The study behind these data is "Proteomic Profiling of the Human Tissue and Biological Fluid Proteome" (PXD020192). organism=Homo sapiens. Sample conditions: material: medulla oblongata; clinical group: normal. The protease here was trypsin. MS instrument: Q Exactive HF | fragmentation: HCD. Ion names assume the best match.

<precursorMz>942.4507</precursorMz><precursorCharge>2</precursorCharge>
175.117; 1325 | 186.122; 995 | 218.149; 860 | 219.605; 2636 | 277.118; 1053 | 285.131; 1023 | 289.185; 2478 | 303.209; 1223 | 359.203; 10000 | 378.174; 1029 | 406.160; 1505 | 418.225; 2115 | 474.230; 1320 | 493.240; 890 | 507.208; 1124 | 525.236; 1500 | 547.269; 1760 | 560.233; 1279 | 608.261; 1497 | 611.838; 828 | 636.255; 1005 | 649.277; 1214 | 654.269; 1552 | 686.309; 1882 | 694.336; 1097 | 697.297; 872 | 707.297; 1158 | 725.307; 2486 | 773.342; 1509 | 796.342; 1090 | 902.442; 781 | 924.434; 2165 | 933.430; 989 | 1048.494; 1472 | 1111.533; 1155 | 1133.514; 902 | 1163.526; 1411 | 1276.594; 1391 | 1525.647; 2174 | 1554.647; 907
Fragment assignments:
  175.12 y_1 +R
  359.20 y_3 +PS
  474.23 y_4 +D
  686.31 y_6 +PD
  773.34 y_7 +S
  1048.49 y_9 +FK
  1163.53 y_10 +D
  1276.59 y_11 +L
  493.24 b_4
  608.26 b_5 +D
  1111.53 b_9
  1525.65 b_13
  547.27 b_9-H2O++
  933.43 precursor-H2O++
  186.12 internal-GK
  507.21 internal-YDLD
Top candidate: [Carbamidomethyl]-SGKYDLDFKSPDDPSR
Conf.: 35%
Competing matches: none of these, 65%
Observed mass: 1882.887 Da